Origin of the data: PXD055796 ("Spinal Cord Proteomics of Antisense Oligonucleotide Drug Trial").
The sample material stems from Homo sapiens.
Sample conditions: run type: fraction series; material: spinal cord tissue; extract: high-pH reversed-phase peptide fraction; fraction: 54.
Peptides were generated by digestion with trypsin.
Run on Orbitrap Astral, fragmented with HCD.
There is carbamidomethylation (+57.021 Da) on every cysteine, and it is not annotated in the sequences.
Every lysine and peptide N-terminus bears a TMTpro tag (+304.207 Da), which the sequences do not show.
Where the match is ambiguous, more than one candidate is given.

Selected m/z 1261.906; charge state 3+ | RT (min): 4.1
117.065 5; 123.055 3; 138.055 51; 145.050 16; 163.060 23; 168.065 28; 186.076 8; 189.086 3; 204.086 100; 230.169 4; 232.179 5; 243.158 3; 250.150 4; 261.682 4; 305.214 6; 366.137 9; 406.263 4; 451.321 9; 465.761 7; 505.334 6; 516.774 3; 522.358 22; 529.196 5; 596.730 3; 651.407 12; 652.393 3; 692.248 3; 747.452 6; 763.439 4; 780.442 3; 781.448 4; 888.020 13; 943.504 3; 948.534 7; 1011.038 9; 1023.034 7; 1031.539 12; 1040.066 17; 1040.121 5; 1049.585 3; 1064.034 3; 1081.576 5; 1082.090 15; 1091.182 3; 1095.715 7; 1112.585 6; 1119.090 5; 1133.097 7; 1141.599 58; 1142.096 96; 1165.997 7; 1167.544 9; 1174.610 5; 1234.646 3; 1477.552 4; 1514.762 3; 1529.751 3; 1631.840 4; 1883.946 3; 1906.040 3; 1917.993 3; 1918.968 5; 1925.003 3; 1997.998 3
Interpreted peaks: {"y1 +K": 451.321, "y2 +A": 522.358, "y2²⁺": 261.682, "y3 +E": 651.407, "y4 +E": 780.442, "y5 +Y": 943.504, "b1 +T": 406.263, "b2 +V": 505.334, "b4 +LE": 747.452, "b6 +NS": 948.534, "b7 +T": 1049.585, "ox HexNAc fragment": 138.055, "ox HexNAc-2H2O": 168.065, "ox HexNAc-H2O": 186.076, "ox HexNAc": 204.086, "ox HexHexNAc": 366.137, "Y0²⁺": 1040.066, "Y1²⁺": 1141.599, "internal ST": 189.086, "whole tag": 305.214, "y4 iso1": 781.448, "Y1²⁺ iso1": 1142.096}
Putative peptide: TVLEN[Glycan:HexNAc2Hex8]STSYEEAK picked at isotope +2
Conf.: 0.90
Mods: an N-glycan of composition HexNAc2Hex8 on N5; Backbone bonds with an ion: 10 of 12; Protein match: Acid ceramidase (ASAH1, Q13510); Protein positions: 255-267; Observed mass: 3782.696 Da (M+2 peak)